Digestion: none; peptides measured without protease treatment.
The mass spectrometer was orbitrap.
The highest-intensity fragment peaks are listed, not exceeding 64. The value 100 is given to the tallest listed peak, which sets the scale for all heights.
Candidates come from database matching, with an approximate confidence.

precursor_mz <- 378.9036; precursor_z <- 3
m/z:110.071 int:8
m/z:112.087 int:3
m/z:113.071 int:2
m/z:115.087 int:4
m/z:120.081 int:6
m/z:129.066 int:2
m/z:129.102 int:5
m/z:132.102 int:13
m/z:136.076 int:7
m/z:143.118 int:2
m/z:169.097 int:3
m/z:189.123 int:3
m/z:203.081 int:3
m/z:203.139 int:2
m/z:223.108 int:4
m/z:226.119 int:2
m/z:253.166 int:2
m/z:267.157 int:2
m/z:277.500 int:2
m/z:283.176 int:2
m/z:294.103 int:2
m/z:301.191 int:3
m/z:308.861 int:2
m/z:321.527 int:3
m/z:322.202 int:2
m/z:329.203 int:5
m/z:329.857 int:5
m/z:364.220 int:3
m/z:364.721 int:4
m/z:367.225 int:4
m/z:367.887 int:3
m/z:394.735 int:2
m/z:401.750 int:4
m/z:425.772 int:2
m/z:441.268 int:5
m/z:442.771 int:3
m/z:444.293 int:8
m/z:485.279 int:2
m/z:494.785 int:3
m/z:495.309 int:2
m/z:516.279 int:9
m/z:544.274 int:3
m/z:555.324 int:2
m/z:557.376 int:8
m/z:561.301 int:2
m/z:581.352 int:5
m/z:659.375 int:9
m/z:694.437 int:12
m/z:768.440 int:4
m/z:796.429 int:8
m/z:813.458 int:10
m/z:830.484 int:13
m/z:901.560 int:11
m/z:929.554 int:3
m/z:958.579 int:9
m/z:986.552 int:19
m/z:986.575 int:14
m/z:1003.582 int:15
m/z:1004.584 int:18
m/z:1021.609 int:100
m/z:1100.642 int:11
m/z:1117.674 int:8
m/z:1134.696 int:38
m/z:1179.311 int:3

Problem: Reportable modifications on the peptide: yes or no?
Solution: No.

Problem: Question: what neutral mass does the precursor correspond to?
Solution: 1133.689 Da. Working: subtract the proton mass 1.00728 from the m/z, then multiply by 3.

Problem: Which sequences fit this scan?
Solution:
1. QRRHLRVGL (prob. 0.99)

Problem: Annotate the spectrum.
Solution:
- 132.102: y1 +L
- 189.123: y2 +G
- 444.293: y4 +RV
- 557.376: y5 +L
- 694.437: y6 +H
- 425.772: y7(2+) +R
- 441.268: b3 +QRR
- 495.309: y8-17(2+)
- 267.157: b2-18
- 561.301: b4-17
- 830.484: b6-17
- 929.554: b7-17
- 986.575: b8-17
- 1134.696: precursor
- 110.071: immonium H
- 112.087: immonium R-17

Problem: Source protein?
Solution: Nuclear migration protein nudC (NUDC, Q9Y266), residues 203 to 211.

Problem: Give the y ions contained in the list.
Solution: y1, y2, y4, y5, y6 and y7.

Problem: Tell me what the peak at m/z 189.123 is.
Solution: Peak at m/z 189.123, assigned y2: the last 2 residues (GL), charge 1+.